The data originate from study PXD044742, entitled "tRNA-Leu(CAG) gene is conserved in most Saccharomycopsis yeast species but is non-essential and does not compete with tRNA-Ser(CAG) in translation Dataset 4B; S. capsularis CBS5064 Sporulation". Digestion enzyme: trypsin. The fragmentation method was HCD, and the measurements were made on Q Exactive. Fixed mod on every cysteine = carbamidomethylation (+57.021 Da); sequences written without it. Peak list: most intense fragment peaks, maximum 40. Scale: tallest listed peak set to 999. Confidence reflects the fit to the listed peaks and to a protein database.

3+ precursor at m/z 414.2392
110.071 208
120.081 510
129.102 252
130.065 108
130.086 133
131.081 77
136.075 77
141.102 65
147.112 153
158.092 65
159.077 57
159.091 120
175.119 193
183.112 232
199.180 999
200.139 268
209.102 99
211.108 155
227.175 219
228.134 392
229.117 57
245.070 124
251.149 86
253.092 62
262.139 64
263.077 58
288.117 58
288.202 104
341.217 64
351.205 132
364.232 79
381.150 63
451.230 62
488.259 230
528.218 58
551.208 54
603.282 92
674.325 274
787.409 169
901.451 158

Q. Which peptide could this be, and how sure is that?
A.
* LILNIADHGFK (near certain, 99%)

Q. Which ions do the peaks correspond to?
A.
147.112	y1
351.205	y3
488.259	y4
603.282	y5
674.325	y6
787.409	y7
901.451	y8
451.230	y8^2+
227.175	b2
129.102	y1-H2O
130.086	y1-NH3
199.180	a2
200.139	internal-LN-CO
228.134	internal-LN
253.092	internal-DH
341.217	internal-ILN
381.150	internal-ADHG
110.071	immonium H
120.081	immonium F

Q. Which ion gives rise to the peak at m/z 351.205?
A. The ion y3 gives the peak at m/z 351.205; it corresponds to the last 3 residues (GFK), charge 1+.

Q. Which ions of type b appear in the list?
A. b2.

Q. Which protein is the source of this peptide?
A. 6-phosphogluconate dehydrogenase, decarboxylating (DASC09_037920, A0AAV5QPG0, Saccharomycopsis crataegensis), residues 19 to 29.